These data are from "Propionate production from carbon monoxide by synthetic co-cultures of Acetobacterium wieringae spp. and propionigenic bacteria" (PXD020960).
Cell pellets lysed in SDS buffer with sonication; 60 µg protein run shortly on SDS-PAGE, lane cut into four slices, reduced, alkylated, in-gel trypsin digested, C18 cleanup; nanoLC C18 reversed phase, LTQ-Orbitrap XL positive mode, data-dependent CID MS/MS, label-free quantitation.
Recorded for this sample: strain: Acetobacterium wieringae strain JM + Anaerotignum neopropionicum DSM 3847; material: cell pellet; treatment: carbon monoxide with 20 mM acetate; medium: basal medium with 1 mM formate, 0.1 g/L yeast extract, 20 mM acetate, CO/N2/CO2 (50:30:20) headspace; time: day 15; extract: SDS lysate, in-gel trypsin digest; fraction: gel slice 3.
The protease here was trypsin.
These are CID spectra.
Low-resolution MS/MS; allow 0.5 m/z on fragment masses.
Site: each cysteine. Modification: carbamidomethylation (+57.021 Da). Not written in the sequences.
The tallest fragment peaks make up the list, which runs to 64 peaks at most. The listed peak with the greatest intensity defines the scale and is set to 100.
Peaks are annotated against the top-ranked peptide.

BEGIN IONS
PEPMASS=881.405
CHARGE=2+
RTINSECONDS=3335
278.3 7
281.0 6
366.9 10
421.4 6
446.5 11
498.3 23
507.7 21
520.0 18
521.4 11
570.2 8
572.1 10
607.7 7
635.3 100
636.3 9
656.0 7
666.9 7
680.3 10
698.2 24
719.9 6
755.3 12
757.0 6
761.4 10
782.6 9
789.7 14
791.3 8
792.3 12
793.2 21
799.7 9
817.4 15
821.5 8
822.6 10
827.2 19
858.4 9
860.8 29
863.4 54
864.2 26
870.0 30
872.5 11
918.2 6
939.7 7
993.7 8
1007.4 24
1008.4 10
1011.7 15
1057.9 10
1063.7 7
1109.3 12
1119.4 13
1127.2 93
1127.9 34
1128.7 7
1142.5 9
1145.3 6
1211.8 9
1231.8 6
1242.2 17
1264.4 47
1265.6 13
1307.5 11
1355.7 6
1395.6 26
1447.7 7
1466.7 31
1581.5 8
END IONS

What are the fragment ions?
y(3) at 366.9 | y(4) at 498.3 | y(6) at 698.2 | y(7) at 755.3 | y(10) at 1127.2 | y(12) at 1355.7 | b(4) at 520.0 | b(5) at 635.3 | b(8) at 1007.4 | b(11) at 1264.4 | b(12) at 1395.6 | b(13) at 1466.7 | y(6)-H2O at 680.3 | precursor-H2O^2 at 872.5 | b(5) iso1 at 636.3 | b(8) iso1 at 1008.4 | b(11) iso1 at 1265.6

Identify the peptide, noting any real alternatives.
VCFLDPFQGTVMANY
Estimated confidence: 99%